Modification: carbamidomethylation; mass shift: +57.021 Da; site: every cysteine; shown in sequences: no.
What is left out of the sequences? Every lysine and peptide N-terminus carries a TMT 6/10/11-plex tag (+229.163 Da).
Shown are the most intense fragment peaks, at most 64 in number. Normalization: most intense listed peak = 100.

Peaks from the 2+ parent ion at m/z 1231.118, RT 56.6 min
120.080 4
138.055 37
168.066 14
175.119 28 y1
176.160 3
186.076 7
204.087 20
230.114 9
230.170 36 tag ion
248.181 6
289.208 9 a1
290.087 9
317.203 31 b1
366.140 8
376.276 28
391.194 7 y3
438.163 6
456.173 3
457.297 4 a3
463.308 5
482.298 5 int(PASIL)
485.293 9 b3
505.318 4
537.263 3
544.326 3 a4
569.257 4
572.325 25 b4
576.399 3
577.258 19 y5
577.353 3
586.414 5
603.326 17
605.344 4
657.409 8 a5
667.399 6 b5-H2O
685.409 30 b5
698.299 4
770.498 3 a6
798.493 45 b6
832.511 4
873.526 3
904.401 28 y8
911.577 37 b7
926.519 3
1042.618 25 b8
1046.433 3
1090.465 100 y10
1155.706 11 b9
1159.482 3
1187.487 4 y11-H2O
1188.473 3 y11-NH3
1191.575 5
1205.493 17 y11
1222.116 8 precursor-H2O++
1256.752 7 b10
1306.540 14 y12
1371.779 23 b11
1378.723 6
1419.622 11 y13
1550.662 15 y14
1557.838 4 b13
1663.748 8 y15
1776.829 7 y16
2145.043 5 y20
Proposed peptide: SPASILIMLTDGEPTEGETDR (99%)
Mods: only the fixed ones | Chemical formula: C101[13C]4H174N25[15N]O39S | Calculated mass: 2460.2257 Da | Bond coverage: 14 of 20 | Taxon: Mus musculus

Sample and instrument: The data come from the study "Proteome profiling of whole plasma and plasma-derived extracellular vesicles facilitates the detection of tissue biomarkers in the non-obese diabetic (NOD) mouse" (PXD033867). The sample was taken from Mus musculus. Recorded for this sample: strain: NOD; fraction: HiRIEF fraction 01. Protease for the digest: trypsin. For these measurements the instrument was Q Exactive HF and fragmentation was done by HCD.